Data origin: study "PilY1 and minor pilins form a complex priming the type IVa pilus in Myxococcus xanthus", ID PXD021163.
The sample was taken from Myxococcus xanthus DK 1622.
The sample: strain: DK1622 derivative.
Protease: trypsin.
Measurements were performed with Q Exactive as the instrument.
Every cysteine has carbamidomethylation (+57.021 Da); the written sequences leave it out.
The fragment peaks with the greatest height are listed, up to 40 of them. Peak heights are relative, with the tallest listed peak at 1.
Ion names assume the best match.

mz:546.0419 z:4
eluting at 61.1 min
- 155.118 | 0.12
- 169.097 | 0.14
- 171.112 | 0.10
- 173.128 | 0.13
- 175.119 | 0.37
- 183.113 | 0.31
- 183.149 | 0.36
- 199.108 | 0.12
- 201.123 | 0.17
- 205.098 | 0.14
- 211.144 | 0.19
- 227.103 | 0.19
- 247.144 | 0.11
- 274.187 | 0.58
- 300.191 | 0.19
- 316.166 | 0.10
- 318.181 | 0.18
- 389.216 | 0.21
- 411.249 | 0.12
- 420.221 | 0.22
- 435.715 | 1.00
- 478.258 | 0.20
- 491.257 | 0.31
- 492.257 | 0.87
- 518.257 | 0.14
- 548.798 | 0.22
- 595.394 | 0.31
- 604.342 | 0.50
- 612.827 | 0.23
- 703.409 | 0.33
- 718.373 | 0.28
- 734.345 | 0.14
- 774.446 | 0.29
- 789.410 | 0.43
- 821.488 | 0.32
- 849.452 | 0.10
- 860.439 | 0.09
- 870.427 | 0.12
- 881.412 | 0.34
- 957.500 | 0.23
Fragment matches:
* 169.097 = int(PA)
* 173.128 = int(SL-CO)
* 175.119 = y1
* 183.113 = int(SL-H2O)
* 201.123 = int(SL)
* 274.187 = y2
* 389.216 = y3
* 435.715 = b8 2+
* 492.257 = b9 2+
* 518.257 = y4
* 548.798 = b10 2+
* 612.827 = b11 2+
* 718.373 = y6
* 789.410 = y7
* 870.427 = b8
* 957.500 = y9
Peptide: RFASHGVDLIQPAASLEDVR
Chance of being right: 99%
Share of listed intensity explained: 52%
Cleavages seen: 10 of 19
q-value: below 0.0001
From protein: Acyl-CoA dehydrogenase (MXAN_3978, Q1D5B5)
Residues: 531-550